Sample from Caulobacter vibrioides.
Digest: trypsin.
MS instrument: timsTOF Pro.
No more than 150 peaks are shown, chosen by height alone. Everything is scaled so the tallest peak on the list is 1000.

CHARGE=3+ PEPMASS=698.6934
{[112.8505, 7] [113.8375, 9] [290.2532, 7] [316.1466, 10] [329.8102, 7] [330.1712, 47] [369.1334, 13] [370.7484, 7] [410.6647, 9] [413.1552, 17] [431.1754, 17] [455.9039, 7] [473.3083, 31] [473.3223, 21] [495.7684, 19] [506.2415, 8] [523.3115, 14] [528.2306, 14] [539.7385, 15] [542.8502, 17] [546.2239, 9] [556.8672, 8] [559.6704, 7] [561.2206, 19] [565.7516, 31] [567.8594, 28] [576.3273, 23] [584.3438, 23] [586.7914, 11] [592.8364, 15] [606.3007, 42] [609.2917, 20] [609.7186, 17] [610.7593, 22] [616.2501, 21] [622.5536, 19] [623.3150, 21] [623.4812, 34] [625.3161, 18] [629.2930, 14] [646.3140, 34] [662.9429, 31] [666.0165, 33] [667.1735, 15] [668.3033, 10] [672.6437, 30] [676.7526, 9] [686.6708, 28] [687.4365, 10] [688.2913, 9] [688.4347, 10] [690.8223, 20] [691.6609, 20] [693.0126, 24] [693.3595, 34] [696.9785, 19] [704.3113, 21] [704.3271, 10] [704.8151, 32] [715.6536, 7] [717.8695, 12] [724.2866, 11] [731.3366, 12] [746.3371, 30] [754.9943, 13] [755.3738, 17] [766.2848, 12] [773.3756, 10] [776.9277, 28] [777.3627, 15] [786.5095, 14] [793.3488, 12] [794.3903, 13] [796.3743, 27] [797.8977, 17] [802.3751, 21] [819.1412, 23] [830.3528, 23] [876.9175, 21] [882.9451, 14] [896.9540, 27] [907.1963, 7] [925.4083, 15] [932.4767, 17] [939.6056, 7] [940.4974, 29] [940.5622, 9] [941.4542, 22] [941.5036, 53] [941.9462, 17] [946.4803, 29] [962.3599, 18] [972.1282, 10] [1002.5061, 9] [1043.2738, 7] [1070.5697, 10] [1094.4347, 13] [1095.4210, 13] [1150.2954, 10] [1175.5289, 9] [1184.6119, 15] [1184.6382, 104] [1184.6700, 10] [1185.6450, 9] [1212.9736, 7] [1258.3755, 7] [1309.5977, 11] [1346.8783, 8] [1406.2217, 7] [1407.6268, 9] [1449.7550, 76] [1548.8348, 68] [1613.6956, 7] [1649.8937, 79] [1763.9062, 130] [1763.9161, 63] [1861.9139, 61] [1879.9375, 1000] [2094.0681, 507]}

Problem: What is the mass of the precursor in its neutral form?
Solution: 2093.058 Da, found by subtracting 1.00728 from the m/z and multiplying the difference by 3.

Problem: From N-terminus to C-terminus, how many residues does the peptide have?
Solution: The peptide has 20 residues.

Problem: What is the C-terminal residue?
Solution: Lysine, written K.

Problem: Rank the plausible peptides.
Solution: TIDDTVQHPDGEVTIAVVGK
Probability correct: 99%

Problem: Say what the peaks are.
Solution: 330.1712 b3, 431.1754 int(DDTV), 473.3083 y5, 528.2306 b5-H2O, 592.8364 y12(2+), 687.4365 y7, 693.0126 p-NH3(3+), 704.3271 b13(2+), 746.3371 b14-NH3(2+), 773.3756 b7, 786.5095 y8, 802.3751 b15-H2O(2+), 882.9451 y17(2+), 1070.5697 y11-NH3, 1184.6382 y12, 1185.6450 y12 13C, 1407.6268 b13, 1449.7550 y14, 1548.8348 y15, 1649.8937 y16, 1861.9139 y18-H2O, 1879.9375 y18, 2094.0681 p

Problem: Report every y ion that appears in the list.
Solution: y5, y7, y8, y12, y14, y15, y16, y17 and y18.

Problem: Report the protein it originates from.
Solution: CTP synthase (pyrG, Q9A7K3), residues 284 to 303.